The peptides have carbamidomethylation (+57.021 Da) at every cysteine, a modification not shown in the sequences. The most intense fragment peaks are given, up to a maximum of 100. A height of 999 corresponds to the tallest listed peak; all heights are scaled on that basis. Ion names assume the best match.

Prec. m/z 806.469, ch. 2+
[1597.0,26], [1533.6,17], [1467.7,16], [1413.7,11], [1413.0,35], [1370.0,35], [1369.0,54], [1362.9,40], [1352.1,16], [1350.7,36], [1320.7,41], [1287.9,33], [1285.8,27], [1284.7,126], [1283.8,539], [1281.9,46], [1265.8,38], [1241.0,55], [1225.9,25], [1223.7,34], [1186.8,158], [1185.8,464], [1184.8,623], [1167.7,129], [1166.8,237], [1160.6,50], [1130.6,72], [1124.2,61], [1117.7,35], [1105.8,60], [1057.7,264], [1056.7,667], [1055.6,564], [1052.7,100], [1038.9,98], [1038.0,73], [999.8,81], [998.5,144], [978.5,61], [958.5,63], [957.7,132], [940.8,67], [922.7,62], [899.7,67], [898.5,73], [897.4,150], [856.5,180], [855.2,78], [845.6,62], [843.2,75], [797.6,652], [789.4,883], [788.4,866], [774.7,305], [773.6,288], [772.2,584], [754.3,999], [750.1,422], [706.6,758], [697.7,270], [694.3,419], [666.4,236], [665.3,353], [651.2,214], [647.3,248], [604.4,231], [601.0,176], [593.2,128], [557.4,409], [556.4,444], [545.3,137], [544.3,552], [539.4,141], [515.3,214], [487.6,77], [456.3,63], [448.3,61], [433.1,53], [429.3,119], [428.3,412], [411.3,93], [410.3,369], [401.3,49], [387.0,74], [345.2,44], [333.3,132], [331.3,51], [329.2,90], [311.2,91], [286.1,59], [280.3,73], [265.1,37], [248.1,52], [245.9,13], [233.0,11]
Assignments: 331.3: y3 +SPK | 428.3: y4 +P | 556.4: y5 +K | 1055.6: y10 | 1283.8: y12 +VE | 706.6: y13^2 +K | 750.1: y14^2 +S | 329.2: b3 +ISK | 957.7: b9 | 1056.7: b10 +V | 1281.9: b12 +KP | 1369.0: b13 +S | 1265.8: y12-18 | 697.7: y13-18^2 | 311.2: b3-18 | 1166.8: b11-18 | 539.4: b5-18 or y5-17 | 593.2: y11^2 or b11^2 | 1184.8: y11 or b11 | 797.6: p-18^2 | 429.3: y4 isotope | 958.5: b9 isotope | 1057.7: b10 isotope | 1284.7: y12 isotope | 1370.0: b13 isotope
Candidates, best first:
1) ISKVEGTEIVKPSPK, probability 0.99
Residues whose order the peaks leave open: V4-E5, G6-I9, P14-K15

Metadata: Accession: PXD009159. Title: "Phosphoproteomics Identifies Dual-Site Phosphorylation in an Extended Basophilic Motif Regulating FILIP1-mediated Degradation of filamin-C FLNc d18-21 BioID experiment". Source species: Mus musculus. Recorded for this sample: strain: C2; material: myotubes; treatment: electrical pulse stimulation 4 h; time: differentiation day 4; extract: streptavidin pull-down of biotinylated proteins; mixed conditions: BirA* control, BirA*-FLNc d18-21 with biotin, BirA*-FLNc d18-21 without biotin. The digestion used trypsin. These spectra were measured on LTQ Orbitrap Elite. Fragment m/z values are accurate only to about 0.5.